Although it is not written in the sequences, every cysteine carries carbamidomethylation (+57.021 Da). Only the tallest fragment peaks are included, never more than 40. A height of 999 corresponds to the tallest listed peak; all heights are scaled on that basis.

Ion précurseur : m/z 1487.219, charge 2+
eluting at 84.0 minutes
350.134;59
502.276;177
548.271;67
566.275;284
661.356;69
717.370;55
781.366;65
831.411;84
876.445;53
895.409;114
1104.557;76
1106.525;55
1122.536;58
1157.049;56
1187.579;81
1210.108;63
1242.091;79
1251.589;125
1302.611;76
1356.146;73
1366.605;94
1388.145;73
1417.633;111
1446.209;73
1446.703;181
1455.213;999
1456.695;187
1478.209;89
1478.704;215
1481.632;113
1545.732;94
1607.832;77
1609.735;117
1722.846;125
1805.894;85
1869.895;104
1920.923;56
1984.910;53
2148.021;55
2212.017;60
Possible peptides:
1) VVYEGLTGGLDFLKDDENINSQPFM(+15.99)R, probability 0.99
Modified residues: oxidation on M25
Formula: C131H201N33O44S
Theoretical neutral mass: 2972.4226 Da
Bond coverage: 16 of 25
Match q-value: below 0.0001
Protein match: Ribulose bisphosphate carboxylase large chain (rbcL, P24313)
Protein positions: 192-217
Measured neutral mass: 2972.423 Da
Order not shown by the fragments: Y3-E4, F12-L13, N18-I19, S21-Q22, P23-R26
Matched peaks:
m/z 350.134: int. YEG
m/z 502.276: y4-CH4SO
m/z 548.271: b5
m/z 566.275: y4
m/z 661.356: b6
m/z 717.370: y6-CH4SO
m/z 781.366: y6
m/z 831.411: y7-CH4SO
m/z 876.445: b9
m/z 895.409: y7
m/z 1104.557: b11
m/z 1106.525: y19++
m/z 1122.536: y9
m/z 1157.049: y20++
m/z 1187.579: y10-CH4SO
m/z 1242.091: y22++
m/z 1251.589: y10
m/z 1302.611: y11-CH4SO
m/z 1356.146: y24-CH4SO++
m/z 1366.605: y11
m/z 1388.145: y24++
m/z 1417.633: y12-CH4SO
m/z 1455.213: parent-CH4SO++
m/z 1478.209: parent-H2O++
m/z 1478.704: parent-NH3++
m/z 1481.632: y12
m/z 1545.732: y13-CH4SO
m/z 1607.832: b15
m/z 1609.735: y13
m/z 1722.846: b16
m/z 1869.895: y15
m/z 1984.910: y16
m/z 2212.017: y19

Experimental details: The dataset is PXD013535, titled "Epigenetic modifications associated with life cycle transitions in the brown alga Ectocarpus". The origin of the sample is Ectocarpus siliculosus. The sample: strain: Ec32; material: histones from isolated nuclei; extract: acid-extracted histones, SDS-PAGE gel band, protease digest. Digestion was done with trypsin. The spectra come from Q Exactive HF-X, and fragmentation was by HCD.